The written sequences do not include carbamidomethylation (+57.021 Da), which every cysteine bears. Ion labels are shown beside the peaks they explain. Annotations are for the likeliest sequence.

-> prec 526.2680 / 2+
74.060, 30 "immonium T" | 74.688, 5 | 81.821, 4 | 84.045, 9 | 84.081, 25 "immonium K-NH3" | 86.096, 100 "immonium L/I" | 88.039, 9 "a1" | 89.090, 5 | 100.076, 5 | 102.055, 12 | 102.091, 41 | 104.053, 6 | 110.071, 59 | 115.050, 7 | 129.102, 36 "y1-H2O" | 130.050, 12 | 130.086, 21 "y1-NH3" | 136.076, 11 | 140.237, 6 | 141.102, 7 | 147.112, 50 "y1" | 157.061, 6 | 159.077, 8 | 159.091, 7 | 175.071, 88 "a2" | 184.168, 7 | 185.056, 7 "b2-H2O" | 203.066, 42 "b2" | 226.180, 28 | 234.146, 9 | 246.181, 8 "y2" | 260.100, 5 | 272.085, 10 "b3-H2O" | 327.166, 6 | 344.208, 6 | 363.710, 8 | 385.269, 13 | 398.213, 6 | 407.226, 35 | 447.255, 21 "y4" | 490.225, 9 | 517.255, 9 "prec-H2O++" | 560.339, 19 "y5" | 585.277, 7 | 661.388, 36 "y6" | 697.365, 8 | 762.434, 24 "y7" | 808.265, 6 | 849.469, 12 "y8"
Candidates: {"DSSTTLNSVK": "99%"}
Mods: none; Matched intensity: 60%; Measured neutral mass: 1050.521 Da; Stretches of unproven order: D1-S2, N7-S8

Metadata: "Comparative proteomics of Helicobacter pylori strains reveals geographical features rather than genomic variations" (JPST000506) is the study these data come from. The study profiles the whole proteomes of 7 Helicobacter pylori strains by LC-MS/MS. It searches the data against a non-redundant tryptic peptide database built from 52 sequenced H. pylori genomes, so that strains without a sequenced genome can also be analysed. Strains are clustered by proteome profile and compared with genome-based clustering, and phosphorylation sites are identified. Bacterial cell lysates digested with trypsin, with phosphopeptide analysis; LC-MS/MS on Q Exactive and TripleTOF 5600 instruments. Digest: trypsin.